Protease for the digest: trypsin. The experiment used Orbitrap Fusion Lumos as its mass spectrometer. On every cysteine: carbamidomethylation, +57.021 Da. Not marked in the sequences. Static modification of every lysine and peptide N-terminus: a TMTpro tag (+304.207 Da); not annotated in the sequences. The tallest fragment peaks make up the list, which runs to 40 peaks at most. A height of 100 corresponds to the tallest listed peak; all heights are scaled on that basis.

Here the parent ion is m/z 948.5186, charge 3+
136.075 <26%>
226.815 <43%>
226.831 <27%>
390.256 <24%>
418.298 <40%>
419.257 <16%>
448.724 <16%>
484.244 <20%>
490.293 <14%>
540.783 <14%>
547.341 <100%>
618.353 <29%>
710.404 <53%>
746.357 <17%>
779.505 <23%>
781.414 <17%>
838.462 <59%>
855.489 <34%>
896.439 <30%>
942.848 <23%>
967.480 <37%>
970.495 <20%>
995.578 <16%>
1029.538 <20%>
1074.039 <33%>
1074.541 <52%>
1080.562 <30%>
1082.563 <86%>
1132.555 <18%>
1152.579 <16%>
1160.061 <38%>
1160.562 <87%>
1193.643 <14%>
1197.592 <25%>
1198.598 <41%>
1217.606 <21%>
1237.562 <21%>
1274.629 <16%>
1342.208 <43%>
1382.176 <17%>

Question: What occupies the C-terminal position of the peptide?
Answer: It is arginine (R).

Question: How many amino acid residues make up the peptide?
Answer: Number of residues: 20.

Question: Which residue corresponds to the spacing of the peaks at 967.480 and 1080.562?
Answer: The spacing comes out at 113.082. That corresponds to leucine or isoleucine (L/I), residue mass 113.084.

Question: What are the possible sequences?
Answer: NAQYDALLNQATQITDATKR
ID confidence: 99%

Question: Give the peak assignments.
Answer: 136.075 Y immonium | 390.256 y4++ | 419.257 b1 | 490.293 b2 | 618.353 b3 | 779.505 y4 | 781.414 b4 | 896.439 b5 | 942.848 p-NH3+++ | 967.480 b6 | 995.578 y6 | 1080.562 b7 | 1193.643 b8

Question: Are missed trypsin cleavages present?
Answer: 1: after K19.

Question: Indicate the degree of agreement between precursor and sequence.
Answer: Theoretical m/z = 948.5217, thus error = -3.3 ppm.

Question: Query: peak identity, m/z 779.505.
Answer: m/z 779.505 corresponds to y4, i.e. the last 4 residues (ATKR), charge 1+.

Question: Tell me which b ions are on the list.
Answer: b1, b2, b3, b4, b5, b6, b7 and b8.